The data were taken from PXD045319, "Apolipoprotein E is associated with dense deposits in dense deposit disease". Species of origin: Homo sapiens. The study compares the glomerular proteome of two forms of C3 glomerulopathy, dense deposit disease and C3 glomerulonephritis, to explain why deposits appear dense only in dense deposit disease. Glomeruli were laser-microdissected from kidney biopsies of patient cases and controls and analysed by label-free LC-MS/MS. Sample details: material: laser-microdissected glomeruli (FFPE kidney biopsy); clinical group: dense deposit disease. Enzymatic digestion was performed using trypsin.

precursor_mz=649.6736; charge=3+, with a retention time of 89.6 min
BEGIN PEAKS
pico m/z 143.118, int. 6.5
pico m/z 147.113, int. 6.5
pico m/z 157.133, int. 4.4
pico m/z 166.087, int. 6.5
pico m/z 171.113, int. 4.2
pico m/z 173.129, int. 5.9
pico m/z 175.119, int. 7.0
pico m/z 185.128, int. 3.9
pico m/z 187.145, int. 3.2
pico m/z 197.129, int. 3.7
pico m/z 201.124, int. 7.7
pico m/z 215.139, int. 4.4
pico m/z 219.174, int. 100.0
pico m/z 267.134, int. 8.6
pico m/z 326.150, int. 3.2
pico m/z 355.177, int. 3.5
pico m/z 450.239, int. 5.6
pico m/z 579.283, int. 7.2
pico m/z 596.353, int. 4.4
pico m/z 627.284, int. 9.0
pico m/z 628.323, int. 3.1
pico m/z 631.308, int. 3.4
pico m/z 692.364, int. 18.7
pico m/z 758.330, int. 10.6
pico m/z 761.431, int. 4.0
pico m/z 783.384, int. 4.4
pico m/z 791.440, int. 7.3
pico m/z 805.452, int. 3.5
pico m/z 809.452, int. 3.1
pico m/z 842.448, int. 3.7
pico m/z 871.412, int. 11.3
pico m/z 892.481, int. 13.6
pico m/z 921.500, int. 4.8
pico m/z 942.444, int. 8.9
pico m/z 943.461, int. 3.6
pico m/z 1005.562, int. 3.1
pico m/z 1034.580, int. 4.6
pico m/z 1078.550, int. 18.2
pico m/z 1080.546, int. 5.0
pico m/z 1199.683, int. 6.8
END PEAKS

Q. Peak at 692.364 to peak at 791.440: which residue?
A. Subtraction gives 99.076, which matches the residue mass of valine (V) (99.068).

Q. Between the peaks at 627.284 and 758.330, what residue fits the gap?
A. Gap 131.046: methionine (M), residue mass 131.040.

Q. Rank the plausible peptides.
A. NFHEVMLALTVLETCVK
Reliability: 0.99
Alternatives: none

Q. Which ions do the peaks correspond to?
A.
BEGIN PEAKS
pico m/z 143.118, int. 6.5 unknown
pico m/z 147.113, int. 6.5 y1
pico m/z 157.133, int. 4.4 unknown
pico m/z 166.087, int. 6.5 unknown
pico m/z 171.113, int. 4.2 unknown
pico m/z 173.129, int. 5.9 unknown
pico m/z 175.119, int. 7.0 unknown
pico m/z 185.128, int. 3.9 unknown
pico m/z 187.145, int. 3.2 unknown
pico m/z 197.129, int. 3.7 unknown
pico m/z 201.124, int. 7.7 unknown
pico m/z 215.139, int. 4.4 unknown
pico m/z 219.174, int. 100.0 unknown
pico m/z 267.134, int. 8.6 unknown
pico m/z 326.150, int. 3.2 unknown
pico m/z 355.177, int. 3.5 unknown
pico m/z 450.239, int. 5.6 y4
pico m/z 579.283, int. 7.2 y5
pico m/z 596.353, int. 4.4 unknown
pico m/z 627.284, int. 9.0 b5
pico m/z 628.323, int. 3.1 b11^2
pico m/z 631.308, int. 3.4 unknown
pico m/z 692.364, int. 18.7 y6
pico m/z 758.330, int. 10.6 b6
pico m/z 761.431, int. 4.0 unknown
pico m/z 783.384, int. 4.4 unknown
pico m/z 791.440, int. 7.3 y7
pico m/z 805.452, int. 3.5 unknown
pico m/z 809.452, int. 3.1 unknown
pico m/z 842.448, int. 3.7 unknown
pico m/z 871.412, int. 11.3 b7
pico m/z 892.481, int. 13.6 y8
pico m/z 921.500, int. 4.8 unknown
pico m/z 942.444, int. 8.9 b8
pico m/z 943.461, int. 3.6 unknown
pico m/z 1005.562, int. 3.1 y9
pico m/z 1034.580, int. 4.6 unknown
pico m/z 1078.550, int. 18.2 unknown
pico m/z 1080.546, int. 5.0 unknown
pico m/z 1199.683, int. 6.8 unknown
END PEAKS

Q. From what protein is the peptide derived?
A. Target of Myb1 membrane trafficking protein (TOM1, O60784), residues 63 to 79.